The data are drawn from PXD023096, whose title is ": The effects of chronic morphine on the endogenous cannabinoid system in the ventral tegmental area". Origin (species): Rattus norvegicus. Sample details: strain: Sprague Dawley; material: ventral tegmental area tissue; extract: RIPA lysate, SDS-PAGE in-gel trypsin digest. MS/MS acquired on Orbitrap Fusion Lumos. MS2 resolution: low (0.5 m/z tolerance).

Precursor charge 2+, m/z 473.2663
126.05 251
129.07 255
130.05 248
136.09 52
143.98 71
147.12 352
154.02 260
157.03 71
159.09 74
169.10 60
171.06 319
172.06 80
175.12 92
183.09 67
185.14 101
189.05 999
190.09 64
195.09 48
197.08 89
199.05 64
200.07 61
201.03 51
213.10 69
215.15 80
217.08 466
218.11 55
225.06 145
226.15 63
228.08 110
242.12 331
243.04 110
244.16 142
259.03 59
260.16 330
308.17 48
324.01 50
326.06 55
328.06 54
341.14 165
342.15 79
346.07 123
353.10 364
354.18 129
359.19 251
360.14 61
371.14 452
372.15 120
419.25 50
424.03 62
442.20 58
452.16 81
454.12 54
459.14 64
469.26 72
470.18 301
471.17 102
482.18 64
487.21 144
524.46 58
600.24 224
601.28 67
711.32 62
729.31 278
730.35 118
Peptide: ESEIKVAK(+42.01) (very likely, 85%) or ESEIK(+42.01)VAK (long shot, 15%)
Too few site-determining ions to place the modification firmly.
Mods: acetylation on K8; Formula: C41H72N10O15; Backbone bonds with an ion: 5 of 7
Annotated peaks, taking the likeliest candidate: y2 at 260.16 | y3 at 359.19 | y4 at 487.21 | y4^2 at 244.16 | y5 at 600.24 | y6 at 729.31 | b2 at 217.08 | b3 at 346.07 | b4 at 459.14 | y1-18 at 171.06 | y2-18 at 242.12 | y3-18 at 341.14 | y6-18 at 711.32 | b2-18 at 199.05 | b3-18 at 328.06 | y1 or a2 at 189.05 | y3+i at 360.14 | y5+i at 601.28 | y6+i at 730.35